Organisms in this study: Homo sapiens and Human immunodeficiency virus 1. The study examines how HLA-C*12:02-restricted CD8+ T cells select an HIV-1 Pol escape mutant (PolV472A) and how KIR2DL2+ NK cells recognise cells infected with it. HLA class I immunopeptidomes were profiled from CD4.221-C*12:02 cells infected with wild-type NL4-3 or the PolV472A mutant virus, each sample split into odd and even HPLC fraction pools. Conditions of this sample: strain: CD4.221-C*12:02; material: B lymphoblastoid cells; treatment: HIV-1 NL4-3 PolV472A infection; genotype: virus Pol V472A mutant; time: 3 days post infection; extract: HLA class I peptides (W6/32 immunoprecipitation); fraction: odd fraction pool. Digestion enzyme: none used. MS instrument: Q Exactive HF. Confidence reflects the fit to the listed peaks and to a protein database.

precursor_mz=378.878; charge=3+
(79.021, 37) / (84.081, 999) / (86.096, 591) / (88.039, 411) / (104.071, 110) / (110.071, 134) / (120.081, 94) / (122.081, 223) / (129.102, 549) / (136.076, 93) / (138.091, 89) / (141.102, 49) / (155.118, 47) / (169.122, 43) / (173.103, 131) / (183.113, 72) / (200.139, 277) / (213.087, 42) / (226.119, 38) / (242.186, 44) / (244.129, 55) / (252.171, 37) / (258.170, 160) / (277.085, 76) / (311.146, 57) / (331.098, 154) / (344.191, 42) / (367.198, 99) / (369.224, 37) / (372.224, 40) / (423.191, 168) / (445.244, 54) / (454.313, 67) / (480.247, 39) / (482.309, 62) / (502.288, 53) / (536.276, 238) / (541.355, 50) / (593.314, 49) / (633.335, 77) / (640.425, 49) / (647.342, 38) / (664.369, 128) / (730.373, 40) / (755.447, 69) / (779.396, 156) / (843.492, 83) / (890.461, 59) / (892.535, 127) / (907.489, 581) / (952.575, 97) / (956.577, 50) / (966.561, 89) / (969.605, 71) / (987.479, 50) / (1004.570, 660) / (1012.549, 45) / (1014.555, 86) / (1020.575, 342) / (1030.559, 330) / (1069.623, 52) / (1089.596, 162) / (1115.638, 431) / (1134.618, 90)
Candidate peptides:
1. NIKDKLKEM(+15.99) | 99%
PTMs: oxidation on M9
Monoisotopic mass: 1133.6114 Da
Backbone bonds with an ion: 6 of 8
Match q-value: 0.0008
Protein match: Dynein light chain Tctex-type protein 2B (DYNLT2B, Q8WW35)
Location: 76-84
Organism: Homo sapiens
Precursor neutral mass: 1133.612 Da
Identified fragments:
* 84.08 = immonium K-NH3
* 86.10 = immonium L/I
* 88.04 = immonium D
* 200.14 = a(2)
* 277.09 = y(2)-H2O
* 372.22 = int KDK
* 423.19 = y(3)
* 445.24 = y(7)-H2O++
* 536.28 = y(4)
* 647.34 = y(5)-NH3
* 664.37 = y(5)
* 779.40 = y(6)
* 843.49 = y(7)-CH4SO
* 890.46 = y(7)-NH3
* 907.49 = y(7)
* 956.58 = y(8)-CH4SO
* 1020.58 = y(8)
* 1134.62 = p